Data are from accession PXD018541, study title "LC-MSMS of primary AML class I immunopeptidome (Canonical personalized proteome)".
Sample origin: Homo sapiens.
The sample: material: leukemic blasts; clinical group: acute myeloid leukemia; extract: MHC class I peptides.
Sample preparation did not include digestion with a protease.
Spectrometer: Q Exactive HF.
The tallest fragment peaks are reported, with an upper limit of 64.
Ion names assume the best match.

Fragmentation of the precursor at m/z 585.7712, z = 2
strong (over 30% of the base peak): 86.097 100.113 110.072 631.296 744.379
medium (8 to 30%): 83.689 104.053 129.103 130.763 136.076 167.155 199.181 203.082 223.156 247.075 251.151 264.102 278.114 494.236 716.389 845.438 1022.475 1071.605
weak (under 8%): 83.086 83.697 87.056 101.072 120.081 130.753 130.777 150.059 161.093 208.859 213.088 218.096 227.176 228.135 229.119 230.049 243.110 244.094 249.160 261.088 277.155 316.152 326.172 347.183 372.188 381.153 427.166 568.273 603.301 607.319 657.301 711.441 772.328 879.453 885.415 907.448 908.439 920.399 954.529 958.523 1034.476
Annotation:
y1 +M: 150.059
y2 +N: 264.102
y3 +Y: 427.166
y7: 920.399
b2 +HL: 251.151
b4 +NE: 494.236
b5 +H: 631.296
b5^2: 316.152
b6 +L: 744.379
b7 +Y: 907.448
y2-17: 247.075
b3-18: 347.183
a2: 223.156
a5: 603.301
a6: 716.389
a7: 879.453
internal LN: 228.135
internal NE: 244.094
internal LY-28: 249.160
internal LY: 277.155
internal YN: 278.114
internal NEH: 381.153
imm. L/I: 86.097
imm. N: 87.056
imm. M: 104.053
imm. H: 110.072
imm. Y: 136.076
First choice: HLNEHLYNM
Match probability: 0.99
Alternatives: -
Elemental formula: C51H75N15O15S | Calculated mass: 1169.5288 Da | Error: -0.8 ppm | Share of listed intensity explained: 64% | Order not shown by the fragments: H1-L2, N3-E4